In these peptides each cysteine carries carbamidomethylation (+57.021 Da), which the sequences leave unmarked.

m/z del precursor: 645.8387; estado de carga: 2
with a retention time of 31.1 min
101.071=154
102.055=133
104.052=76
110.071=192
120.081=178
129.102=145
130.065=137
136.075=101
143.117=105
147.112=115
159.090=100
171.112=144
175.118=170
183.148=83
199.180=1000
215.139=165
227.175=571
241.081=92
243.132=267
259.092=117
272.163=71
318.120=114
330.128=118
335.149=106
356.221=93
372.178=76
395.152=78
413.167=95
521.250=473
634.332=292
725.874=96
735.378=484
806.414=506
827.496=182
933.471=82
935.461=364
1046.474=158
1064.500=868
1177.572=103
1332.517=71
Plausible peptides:
* LLEEATISVCR: high, 99%
Modifications: only the fixed ones
Chemical formula: C54H95N15O19S
Monoisotopic mass: 1289.6649 Da
Error: -1.6 ppm
Cleavages seen: 9 of 10
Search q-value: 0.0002
From protein: Dymeclin (DYM, Q7RTS9)
Protein positions: 52-62
Measured neutral mass: 1289.663 Da
Marked peaks: 199.18 = a(2), 1064.50 = y(9), 227.18 = b(2), 806.41 = y(7), 735.38 = y(6), 521.25 = y(4), 935.46 = y(8), 634.33 = y(5), 243.13 = int. LE, 175.12 = y(1), 215.14 = int. TI, 1046.47 = y(9)-H2O, 102.06 = E immonium, 330.13 = int. EEA, 259.09 = int. EE, 318.12 = y(2)-NH3, 335.15 = y(2), 1177.57 = y(10), 356.22 = b(3), 241.08 = int. EE-H2O, 372.18 = int. LEE

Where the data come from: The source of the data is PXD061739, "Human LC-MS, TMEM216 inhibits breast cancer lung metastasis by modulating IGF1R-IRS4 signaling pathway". This sample is of Homo sapiens origin. Digested with trypsin. Measured on Q Exactive (HCD).